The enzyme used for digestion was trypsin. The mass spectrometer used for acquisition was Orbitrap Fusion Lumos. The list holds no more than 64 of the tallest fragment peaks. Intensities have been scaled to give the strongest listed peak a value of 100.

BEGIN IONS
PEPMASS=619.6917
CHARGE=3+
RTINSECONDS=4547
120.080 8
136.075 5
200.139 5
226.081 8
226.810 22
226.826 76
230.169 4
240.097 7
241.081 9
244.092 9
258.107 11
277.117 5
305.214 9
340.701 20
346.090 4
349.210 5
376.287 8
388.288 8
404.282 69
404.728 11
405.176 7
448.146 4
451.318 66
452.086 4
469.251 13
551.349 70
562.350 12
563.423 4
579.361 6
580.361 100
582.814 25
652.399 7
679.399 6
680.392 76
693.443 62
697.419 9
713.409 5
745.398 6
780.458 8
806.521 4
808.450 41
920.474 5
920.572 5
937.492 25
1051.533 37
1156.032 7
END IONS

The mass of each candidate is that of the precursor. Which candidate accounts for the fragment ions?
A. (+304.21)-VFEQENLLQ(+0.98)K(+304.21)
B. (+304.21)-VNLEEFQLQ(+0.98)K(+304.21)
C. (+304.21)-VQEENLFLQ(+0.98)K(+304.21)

Select A ((+304.21)-VFEQENLLQ(+0.98)K(+304.21)).

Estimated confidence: 99%
Explained peaks: immonium F 120.080, EN-H2O internal 226.081, EQ-H2O internal 240.097, EN internal 244.092, EQ internal 258.107, FE internal 277.117, whole tag 305.214, a1 376.287, b1 404.282, FEQ internal 405.176, y1 451.318, b2 551.349, y2-H2O 562.350, y2 580.361, a3 652.399, b3 680.392, y3 693.443, a4 780.458, y4 806.521, b4 808.450, b5-NH3 920.474, y5 920.572, b5 937.492, b6 1051.533